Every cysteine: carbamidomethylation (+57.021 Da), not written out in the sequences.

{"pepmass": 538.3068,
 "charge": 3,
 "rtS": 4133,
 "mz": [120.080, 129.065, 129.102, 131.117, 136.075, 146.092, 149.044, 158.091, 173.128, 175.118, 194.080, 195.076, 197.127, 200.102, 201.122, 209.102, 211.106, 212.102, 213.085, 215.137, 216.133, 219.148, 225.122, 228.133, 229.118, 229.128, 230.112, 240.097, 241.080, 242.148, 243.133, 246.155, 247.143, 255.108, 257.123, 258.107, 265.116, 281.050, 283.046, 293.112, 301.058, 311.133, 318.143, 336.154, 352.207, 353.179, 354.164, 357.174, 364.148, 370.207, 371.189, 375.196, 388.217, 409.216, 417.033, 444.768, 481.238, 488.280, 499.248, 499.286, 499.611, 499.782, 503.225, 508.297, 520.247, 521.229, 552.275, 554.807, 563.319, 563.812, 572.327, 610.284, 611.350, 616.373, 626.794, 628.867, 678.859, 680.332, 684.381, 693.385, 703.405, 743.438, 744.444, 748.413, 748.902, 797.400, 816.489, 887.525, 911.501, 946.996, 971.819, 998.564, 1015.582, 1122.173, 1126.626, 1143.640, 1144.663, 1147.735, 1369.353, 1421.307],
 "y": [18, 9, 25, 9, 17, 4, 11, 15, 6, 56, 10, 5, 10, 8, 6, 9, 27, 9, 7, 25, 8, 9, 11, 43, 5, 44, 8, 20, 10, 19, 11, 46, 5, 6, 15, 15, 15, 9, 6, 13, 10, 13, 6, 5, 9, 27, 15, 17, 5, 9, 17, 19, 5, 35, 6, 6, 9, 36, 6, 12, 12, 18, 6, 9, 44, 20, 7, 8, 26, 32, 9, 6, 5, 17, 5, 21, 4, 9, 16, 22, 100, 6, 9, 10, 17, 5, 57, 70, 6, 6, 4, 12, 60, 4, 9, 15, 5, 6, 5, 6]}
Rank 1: VQELQQAISKLEAR
Est. probability: 99%
Modified residues: none | Molecular formula: C69H121N21O23 | Error: +2.6 ppm | Share of listed intensity explained: 64% | Cleavages seen: 12 of 13 | Protein match: Elongation factor 1-delta (EEF1D, P29692) | Position in protein: 98-111 | Protein's organism: Homo sapiens
Interpreted peaks:
y1+ 175.118
y2+ 246.155
y3+ 375.196
y4+ 488.280
y5+ 616.373
y6+ 703.405
y6++ 352.207
y7+ 816.489
y8+ 887.525
y9+ 1015.582
y9++ 508.297
y10+ 1143.640
y10++ 572.327
y11++ 628.867
y12++ 693.385
b2+ 228.133
b3+ 357.174
b12++ 684.381
y1-NH3+ 158.091
y2-NH3+ 229.128
y9-NH3+ 998.564
y9-H2O++ 499.286
y9-NH3++ 499.782
y10-NH3++ 563.812
y13-H2O++ 748.413
y13-NH3++ 748.902
b2-NH3+ 211.106
int. IS-CO 173.128
int. QA 200.102
int. IS 201.122
int. EL-CO 215.137
int. SK 216.133
int. EL-H2O 225.122
int. QE-CO 230.112
int. QE-H2O 240.097
int. LQ 242.148
int. EL 243.133
int. QQ 257.123
int. QE 258.107
int. QEL-H2O 353.179
int. LQQ 370.207
int. QEL 371.189
int. QELQ 499.248

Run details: Material from Homo sapiens was analysed. The sample: clinical group: histologically normal; time: fetal; material: heart; extract: basic reversed-phase peptide fractionation; method: basic reversed-phase fractionation, LTQ Orbitrap Elite; fraction: 18. Ions fragmented via HCD.